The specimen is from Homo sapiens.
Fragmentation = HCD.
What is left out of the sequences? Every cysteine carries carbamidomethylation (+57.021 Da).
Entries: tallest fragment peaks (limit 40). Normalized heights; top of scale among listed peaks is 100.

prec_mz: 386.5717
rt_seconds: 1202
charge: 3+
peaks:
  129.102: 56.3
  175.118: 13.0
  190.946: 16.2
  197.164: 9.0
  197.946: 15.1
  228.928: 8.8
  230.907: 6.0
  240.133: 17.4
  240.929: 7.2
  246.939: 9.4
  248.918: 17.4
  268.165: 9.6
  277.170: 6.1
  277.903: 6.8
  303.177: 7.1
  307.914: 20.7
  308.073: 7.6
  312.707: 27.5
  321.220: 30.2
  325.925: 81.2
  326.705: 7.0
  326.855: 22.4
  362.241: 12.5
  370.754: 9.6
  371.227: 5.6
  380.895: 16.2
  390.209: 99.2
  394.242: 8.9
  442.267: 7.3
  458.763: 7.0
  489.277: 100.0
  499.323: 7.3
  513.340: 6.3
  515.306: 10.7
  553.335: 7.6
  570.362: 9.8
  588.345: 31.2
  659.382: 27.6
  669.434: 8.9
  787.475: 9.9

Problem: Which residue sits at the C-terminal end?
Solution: The residue is arginine (R).

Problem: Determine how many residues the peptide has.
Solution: It has 10 residues.

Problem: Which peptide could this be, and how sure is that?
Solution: KIEKAVVSQR (0.99)

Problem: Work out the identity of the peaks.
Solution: 489.277 y4 | 390.209 y3 | 588.345 y5 | 659.382 y6 | 380.895 p-NH3+++ | 175.118 y1 | 515.306 y9++ | 787.475 y7 | 570.362 b5 | 669.434 b6 | 394.242 y7++ | 553.335 b5-NH3 | 442.267 internal IEKA | 499.323 b4 | 303.177 y2 | 326.705 b6-NH3++ | 458.763 y8++ | 277.170 b5-NH3++ | 371.227 b3

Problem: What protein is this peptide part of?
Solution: Endoplasmin (HSP90B1, P14625), residues 630 to 639.